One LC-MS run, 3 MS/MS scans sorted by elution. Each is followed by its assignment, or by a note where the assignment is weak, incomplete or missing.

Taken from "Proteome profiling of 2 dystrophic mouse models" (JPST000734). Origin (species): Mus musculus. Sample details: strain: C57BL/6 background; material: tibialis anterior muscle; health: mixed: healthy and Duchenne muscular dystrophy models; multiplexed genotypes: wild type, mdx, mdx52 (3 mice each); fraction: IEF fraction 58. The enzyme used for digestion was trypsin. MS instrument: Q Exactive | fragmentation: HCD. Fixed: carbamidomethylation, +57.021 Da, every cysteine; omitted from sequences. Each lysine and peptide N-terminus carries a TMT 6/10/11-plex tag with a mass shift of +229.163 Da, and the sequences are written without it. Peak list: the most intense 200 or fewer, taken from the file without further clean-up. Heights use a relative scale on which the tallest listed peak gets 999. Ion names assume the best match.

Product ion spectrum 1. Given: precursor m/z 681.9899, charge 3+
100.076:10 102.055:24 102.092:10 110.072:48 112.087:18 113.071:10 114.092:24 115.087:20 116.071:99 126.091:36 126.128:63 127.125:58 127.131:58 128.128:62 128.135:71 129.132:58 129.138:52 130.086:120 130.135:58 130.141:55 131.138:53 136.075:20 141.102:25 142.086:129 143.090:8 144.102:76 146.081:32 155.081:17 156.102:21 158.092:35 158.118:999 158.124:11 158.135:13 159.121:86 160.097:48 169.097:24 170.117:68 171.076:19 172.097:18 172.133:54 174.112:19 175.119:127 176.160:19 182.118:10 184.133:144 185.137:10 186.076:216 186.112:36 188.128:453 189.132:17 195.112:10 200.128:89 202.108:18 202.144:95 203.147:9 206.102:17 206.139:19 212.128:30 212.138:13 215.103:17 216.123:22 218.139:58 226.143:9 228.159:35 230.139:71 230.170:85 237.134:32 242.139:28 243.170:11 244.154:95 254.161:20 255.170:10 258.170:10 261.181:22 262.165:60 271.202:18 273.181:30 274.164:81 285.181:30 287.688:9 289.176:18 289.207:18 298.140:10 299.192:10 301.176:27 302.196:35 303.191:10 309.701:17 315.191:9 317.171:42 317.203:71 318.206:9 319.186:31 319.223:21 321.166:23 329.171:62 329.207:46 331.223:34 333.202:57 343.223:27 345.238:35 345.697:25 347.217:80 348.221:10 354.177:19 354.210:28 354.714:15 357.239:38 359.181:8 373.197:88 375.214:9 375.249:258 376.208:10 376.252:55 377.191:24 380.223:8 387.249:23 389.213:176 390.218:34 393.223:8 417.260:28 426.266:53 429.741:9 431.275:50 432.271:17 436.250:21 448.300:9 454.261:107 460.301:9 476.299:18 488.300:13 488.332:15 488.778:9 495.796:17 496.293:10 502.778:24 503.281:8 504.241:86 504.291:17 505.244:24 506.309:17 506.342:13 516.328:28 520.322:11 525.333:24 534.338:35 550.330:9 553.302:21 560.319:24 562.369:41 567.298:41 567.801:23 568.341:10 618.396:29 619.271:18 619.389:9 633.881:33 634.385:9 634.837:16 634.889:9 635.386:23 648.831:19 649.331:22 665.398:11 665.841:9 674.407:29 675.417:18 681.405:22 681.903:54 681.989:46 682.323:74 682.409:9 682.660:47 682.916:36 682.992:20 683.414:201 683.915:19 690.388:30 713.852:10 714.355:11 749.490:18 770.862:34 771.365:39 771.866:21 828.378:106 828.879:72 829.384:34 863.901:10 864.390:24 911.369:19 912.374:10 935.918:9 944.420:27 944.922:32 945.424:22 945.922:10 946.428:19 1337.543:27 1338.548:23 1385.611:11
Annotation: 389.213 -> y3, 175.119 -> y1, 454.261 -> b2, 828.378 -> b12^2, 504.241 -> y4, 230.170 -> tag ion, 682.323 -> prec^3+i, 828.879 -> b12^2+i, 128.135 -> reporter, 317.203 -> b1, 126.128 -> reporter, 128.128 -> reporter, 127.131 -> reporter, 127.125 -> reporter, 129.132 -> reporter, 130.135 -> reporter, 130.141 -> reporter, 131.138 -> reporter, 426.266 -> a2, 129.138 -> reporter, 110.072 -> immonium H, 682.660 -> prec^3+2i, 681.989 -> prec^3, 567.298 -> b8^2, 771.365 -> b11^2+i, 158.092 -> y1-NH3, 829.384 -> b12^2+2i, 390.218 -> y3+i, 770.862 -> b11^2, 690.388 -> b4-NH3, 354.210 -> b4^2, 1337.543 -> y11, 345.697 -> b4-NH3^2, 102.055 -> immonium E, 505.244 -> y4+i, 864.390 -> y14^2, 502.778 -> b7^2, 1338.548 -> y11+i, 567.801 -> b8^2+i, 649.331 -> b9^2+i, 771.866 -> b11^2+2i, 436.250 -> b2-H2O, 682.992 -> prec^3+3i, 136.075 -> immonium Y, 911.369 -> y7, 648.831 -> b9^2, 112.087 -> immonium R-NH3, 289.207 -> a1, 619.271 -> y5, 354.714 -> b4^2+i, 863.901 -> b13^2, 195.112 -> y3^2, 912.374 -> y7+i, 318.206 -> b1+i, 429.741 -> b6-NH3^2, 503.281 -> b7^2+i
Candidate: SHPRPAEEYEDDAE[+14.0157]R
Conf.: 90%
Could also be: nothing close
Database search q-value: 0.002

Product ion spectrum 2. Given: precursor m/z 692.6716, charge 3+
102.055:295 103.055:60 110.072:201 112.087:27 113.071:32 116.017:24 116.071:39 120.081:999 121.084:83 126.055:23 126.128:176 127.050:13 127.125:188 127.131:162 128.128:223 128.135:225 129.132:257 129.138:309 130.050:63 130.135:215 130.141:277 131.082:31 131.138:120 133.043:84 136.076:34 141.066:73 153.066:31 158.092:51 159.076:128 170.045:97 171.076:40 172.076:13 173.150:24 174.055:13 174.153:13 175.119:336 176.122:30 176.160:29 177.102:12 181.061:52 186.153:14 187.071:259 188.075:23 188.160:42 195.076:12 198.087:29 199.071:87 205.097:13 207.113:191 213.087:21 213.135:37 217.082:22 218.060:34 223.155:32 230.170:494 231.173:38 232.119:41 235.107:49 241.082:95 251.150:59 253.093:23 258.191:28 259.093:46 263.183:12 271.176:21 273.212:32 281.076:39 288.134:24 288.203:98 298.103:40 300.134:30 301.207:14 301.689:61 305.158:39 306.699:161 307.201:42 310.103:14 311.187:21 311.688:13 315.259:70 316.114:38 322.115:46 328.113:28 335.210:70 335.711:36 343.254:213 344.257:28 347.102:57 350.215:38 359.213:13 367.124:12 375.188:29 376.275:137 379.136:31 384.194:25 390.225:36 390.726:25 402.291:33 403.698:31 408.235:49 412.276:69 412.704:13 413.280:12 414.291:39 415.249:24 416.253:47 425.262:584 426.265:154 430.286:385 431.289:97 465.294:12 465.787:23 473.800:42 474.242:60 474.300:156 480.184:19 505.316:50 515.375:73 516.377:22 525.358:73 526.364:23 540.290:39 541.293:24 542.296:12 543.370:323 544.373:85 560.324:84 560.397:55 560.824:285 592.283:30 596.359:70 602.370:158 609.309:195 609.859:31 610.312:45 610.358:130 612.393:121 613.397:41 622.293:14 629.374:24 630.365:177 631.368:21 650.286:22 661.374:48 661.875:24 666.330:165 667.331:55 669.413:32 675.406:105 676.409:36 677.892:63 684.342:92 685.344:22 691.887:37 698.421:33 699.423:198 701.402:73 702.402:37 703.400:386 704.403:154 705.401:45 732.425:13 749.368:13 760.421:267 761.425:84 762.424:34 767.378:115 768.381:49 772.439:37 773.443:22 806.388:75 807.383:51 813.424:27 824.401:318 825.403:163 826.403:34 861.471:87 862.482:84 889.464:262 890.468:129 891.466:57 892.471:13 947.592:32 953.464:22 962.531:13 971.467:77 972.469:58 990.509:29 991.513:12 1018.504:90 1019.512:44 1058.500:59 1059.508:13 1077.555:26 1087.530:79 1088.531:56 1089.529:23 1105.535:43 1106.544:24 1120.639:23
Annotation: 120.081 -> immonium F, 425.262 -> y3, 230.170 -> tag ion, 703.400 -> b4, 430.286 -> b2, 175.119 -> y1, 543.370 -> b3, 824.401 -> y8, 129.138 -> reporter, 102.055 -> immonium E, 130.141 -> reporter, 760.421 -> b5, 889.464 -> b6, 187.071 -> int GE, 129.132 -> reporter, 128.135 -> reporter, 128.128 -> reporter, 130.135 -> reporter, 343.254 -> b1, 110.072 -> immonium H, 609.309 -> y5, 207.113 -> int SF-CO, 127.125 -> reporter, 126.128 -> reporter, 666.330 -> y6, 825.403 -> y8+i, 127.131 -> reporter, 426.265 -> y3+i, 704.403 -> b4+i, 890.468 -> b6+i, 159.076 -> int GT, 131.138 -> reporter, 767.378 -> y7, 675.406 -> a4, 288.203 -> y2, 431.289 -> b2+i, 241.082 -> int EE-H2O, 1018.504 -> b7, 199.071 -> int ES-H2O, 861.471 -> a6, 544.373 -> b3+i, 133.043 -> immonium C(cam), 761.425 -> b5+i, 121.084 -> immonium F+i, 1087.530 -> b8-H2O, 971.467 -> y9, 806.388 -> y8-H2O, 141.066 -> int GT-H2O, 515.375 -> a3, 525.358 -> b3-H2O, 315.259 -> a1, 412.276 -> b2-H2O, 1058.500 -> y10, 251.150 -> int HI, 972.469 -> y9+i, 891.466 -> b6+2i, 347.102 -> int CGE, 1088.531 -> b8-H2O+i, 667.331 -> y6+i, 158.092 -> y1-NH3, 768.381 -> y7+i, 235.107 -> int SF, 408.235 -> y3-NH3, 259.093 -> int EE, 322.115 -> int S[-18.0106]DH, 705.401 -> b4+2i, 610.312 -> y5+i, 1019.512 -> b7+i, 1105.535 -> b8, 298.103 -> int GEE-H2O, 540.290 -> y4, 305.158 -> y5^2, 231.173 -> tag ion+i, 316.114 -> int GEE, 213.135 -> y3^2, 676.409 -> a4+i, 218.060 -> int CG, 762.424 -> b5+2i, 826.403 -> y8+2i, 402.291 -> a2, 223.155 -> int HI-CO, 403.698 -> y8-H2O^2, 379.136 -> int GS[-18.0106]DH, 131.082 -> int GT-CO, 592.283 -> y5-NH3, 176.122 -> y1+i, 375.188 -> y7-H2O^2, 990.509 -> a7, 344.257 -> b1+i, 112.087 -> immonium R-NH3, 384.194 -> y7^2, 541.293 -> y4+i, 1106.544 -> b8+i, 526.364 -> b3-H2O+i, 253.093 -> int DH, 188.075 -> int GE+i, 1089.529 -> b8-H2O+2i, 217.082 -> int ES, 650.286 -> y12-NH3^2, 953.464 -> y9-H2O, 516.377 -> a3+i, 271.176 -> y2-NH3, 892.471 -> b6+3i, 412.704 -> y8^2, 1059.508 -> y10+i, 749.368 -> y7-H2O, 127.050 -> int GS[-18.0106], 732.425 -> a5, 205.097 -> int FG, 413.280 -> b2-H2O+i, 177.102 -> int FG-CO, 542.296 -> y4+2i, 991.513 -> a7+i
Candidate: LSLCGEESFGTGS[-18.0106]DHIR
Conf.: 65%
Could also be: LSLCGEESFGTGSD[-18.0106]HIR (prob. 25%)

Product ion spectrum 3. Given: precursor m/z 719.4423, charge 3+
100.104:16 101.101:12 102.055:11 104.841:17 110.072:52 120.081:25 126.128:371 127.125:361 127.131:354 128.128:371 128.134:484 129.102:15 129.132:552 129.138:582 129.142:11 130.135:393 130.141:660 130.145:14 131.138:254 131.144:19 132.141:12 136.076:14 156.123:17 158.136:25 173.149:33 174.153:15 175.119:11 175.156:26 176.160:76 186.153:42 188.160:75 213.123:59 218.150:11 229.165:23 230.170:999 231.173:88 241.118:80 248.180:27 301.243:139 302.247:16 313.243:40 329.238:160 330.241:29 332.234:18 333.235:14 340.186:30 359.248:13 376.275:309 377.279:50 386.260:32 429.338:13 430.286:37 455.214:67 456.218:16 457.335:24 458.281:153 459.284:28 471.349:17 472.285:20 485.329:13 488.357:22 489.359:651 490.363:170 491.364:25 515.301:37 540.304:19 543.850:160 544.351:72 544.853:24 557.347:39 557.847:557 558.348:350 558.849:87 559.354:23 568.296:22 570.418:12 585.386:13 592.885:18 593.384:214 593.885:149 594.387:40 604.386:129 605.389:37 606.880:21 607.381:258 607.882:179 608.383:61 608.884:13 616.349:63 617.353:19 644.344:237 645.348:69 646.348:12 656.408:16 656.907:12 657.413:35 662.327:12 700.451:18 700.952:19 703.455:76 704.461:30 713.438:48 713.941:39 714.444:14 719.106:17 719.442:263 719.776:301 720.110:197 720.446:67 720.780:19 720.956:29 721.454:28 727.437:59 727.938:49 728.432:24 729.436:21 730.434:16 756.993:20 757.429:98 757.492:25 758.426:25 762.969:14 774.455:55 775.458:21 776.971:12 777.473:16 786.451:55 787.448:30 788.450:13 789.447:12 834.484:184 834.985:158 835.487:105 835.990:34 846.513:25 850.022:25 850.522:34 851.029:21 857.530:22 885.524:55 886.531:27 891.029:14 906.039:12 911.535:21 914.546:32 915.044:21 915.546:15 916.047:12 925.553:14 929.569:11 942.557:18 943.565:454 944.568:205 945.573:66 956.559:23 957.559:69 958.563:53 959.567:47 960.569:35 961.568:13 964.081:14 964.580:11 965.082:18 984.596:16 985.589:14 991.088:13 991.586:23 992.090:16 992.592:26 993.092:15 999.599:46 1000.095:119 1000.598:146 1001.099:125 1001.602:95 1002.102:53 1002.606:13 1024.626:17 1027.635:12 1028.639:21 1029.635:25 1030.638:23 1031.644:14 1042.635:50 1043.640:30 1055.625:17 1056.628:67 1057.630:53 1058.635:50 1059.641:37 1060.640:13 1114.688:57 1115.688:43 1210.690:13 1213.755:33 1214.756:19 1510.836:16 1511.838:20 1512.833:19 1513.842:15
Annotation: 230.170 -> tag ion, 130.141 -> reporter, 489.359 -> y2, 129.138 -> reporter, 557.847 -> b6^2, 129.132 -> reporter, 128.134 -> reporter, 943.565 -> y6, 130.135 -> reporter, 126.128 -> reporter, 128.128 -> reporter, 127.125 -> reporter, 127.131 -> reporter, 558.348 -> b6^2+i, 376.275 -> y1, 719.776 -> prec^3+i, 719.442 -> prec^3, 607.381 -> b7^2, 131.138 -> reporter, 644.344 -> b4, 944.568 -> y6+i, 720.110 -> prec^3+2i, 834.484 -> b11^2, 607.882 -> b7^2+i, 490.363 -> y2+i, 329.238 -> b1, 834.985 -> b11^2+i, 458.281 -> b2, 301.243 -> a1, 604.386 -> y3, 835.487 -> b11^2+2i, 757.429 -> b5, 231.173 -> tag ion+i, 558.849 -> b6^2+2i, 241.118 -> int PE[+14.0157], 703.455 -> y4, 645.348 -> b4+i, 720.446 -> prec^3+3i, 455.214 -> int PE[+14.0157]VD, 945.573 -> y6+2i, 616.349 -> a4, 608.383 -> b7^2+2i, 213.123 -> int PE[+14.0157]-CO, 727.437 -> b9^2, 1114.688 -> b6, 1042.635 -> y7, 377.279 -> y1+i, 727.938 -> b9^2+i, 713.438 -> prec-H2O^3, 1115.688 -> b6+i, 515.301 -> b3, 605.389 -> y3+i, 430.286 -> a2, 657.413 -> int GEIK, 835.990 -> b11^2+3i, 850.522 -> y11^2+i, 1213.755 -> b7, 914.546 -> y12^2, 340.186 -> int VPE[+14.0157], 704.461 -> y4+i, 1043.640 -> y7+i, 330.241 -> b1+i, 459.284 -> b2+i, 757.492 -> y9^2+i, 846.513 -> y5, 491.364 -> y2+2i, 758.426 -> b5+i, 850.022 -> y11^2, 457.335 -> int KV, 559.354 -> b6^2+3i, 568.296 -> int PE[+14.0157]VDI, 915.044 -> y12^2+i, 851.029 -> y11^2+2i, 729.436 -> a5, 472.285 -> y6^2, 756.993 -> y9^2, 617.353 -> a4+i, 131.144 -> reporter, 700.952 -> y8^2+i, 1214.756 -> b7+i, 700.451 -> y8^2, 1024.626 -> y7-H2O, 471.349 -> y2-H2O, 302.247 -> a1+i, 777.473 -> b10^2+i, 456.218 -> int PE[+14.0157]VD+i, 730.434 -> a5+i, 915.546 -> y12^2+2i, 925.553 -> y6-H2O, 130.145 -> reporter, 891.029 -> b12^2, 359.248 -> y1-NH3, 608.884 -> b7^2+3i, 429.338 -> int KV-CO, 776.971 -> b10^2, 916.047 -> y12^2+3i, 132.141 -> reporter+i, 906.039 -> y12-NH3^2, 646.348 -> b4+2i, 570.418 -> int IKV, 102.055 -> immonium E, 129.142 -> reporter
Candidate: VEGEIKVPE[+14.0157]VDIK
Conf.: 90%
Could also be: nothing close
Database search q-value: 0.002